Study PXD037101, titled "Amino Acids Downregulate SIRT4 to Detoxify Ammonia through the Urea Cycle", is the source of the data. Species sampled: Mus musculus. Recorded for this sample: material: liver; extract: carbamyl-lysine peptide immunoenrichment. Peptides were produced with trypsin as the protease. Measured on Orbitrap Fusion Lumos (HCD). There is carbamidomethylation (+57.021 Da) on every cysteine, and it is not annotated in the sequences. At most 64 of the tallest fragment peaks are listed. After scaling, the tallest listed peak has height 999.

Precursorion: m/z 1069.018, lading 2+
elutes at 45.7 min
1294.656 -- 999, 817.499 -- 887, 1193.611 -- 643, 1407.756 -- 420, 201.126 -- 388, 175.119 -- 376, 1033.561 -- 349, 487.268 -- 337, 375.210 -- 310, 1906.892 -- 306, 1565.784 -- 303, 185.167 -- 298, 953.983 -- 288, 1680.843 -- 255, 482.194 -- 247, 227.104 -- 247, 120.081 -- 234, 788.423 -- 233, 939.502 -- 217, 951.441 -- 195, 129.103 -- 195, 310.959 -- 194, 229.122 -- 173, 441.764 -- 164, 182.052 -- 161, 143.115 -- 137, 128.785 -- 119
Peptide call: MVPEDGTLTCSEPGIYVLR - 99%
Monoisotopic mass: 2136.0231 Da
Protein: SEC14-like protein 2 (Sec14l2, Q99J08)
Protein positions: 346-364
Precursor neutral mass: 2136.021 Da
Cleavage: one end was not made by the enzyme
Interpreted peaks: y(1) 175.119, y(7) 817.499, y(9) 1033.561, y(10) 1193.611, y(11) 1294.656, y(12) 1407.756, y(14) 1565.784, y(15) 1680.843, y(17) 1906.892, y(17)^2 953.983, int PE 227.104